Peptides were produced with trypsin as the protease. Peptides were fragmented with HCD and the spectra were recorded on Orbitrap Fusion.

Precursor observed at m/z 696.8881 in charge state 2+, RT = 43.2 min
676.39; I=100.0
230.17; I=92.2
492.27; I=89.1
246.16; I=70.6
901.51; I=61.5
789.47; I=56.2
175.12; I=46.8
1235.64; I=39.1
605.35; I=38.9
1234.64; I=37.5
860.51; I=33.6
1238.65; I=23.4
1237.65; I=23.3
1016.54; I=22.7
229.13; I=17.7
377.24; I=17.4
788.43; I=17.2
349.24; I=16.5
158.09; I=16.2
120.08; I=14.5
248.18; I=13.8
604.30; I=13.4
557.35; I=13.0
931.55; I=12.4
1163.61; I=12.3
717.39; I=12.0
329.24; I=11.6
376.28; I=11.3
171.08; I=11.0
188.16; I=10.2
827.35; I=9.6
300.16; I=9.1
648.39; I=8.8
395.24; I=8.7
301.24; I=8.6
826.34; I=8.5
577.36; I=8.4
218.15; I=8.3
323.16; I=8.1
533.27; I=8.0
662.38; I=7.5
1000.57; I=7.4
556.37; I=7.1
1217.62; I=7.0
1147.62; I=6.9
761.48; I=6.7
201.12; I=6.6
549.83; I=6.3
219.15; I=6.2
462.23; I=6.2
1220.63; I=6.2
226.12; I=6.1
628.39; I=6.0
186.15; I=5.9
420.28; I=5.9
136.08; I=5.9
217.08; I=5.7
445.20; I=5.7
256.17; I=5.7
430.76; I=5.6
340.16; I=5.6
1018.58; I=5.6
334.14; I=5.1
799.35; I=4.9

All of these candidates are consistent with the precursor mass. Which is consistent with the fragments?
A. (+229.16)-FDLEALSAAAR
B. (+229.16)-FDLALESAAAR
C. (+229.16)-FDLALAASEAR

Candidate C: (+229.16)-FDLALAASEAR.

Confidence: very high
Peak assignments:
- immonium F, 120.08
- y1-NH3+, 158.09
- y1+, 175.12
- int SE, 217.08
- y2-NH3+, 229.13
- tag ion, 230.17
- y2+, 246.16
- int ALA, 256.17
- int DLA, 300.16
- a1+, 349.24
- b1+, 377.24
- y4-NH3+, 445.20
- y4+, 462.23
- b2+, 492.27
- y5+, 533.27
- a3+, 577.36
- y6+, 604.30
- b3+, 605.35
- a4+, 648.39
- b4+, 676.39
- y7+, 717.39
- a5+, 761.48
- y8+, 788.43
- b5+, 789.47
- b6+, 860.51
- y9+, 901.51
- b7+, 931.55
- b8-H2O+, 1000.57
- y10+, 1016.54
- b8+, 1018.58
- b9+, 1147.62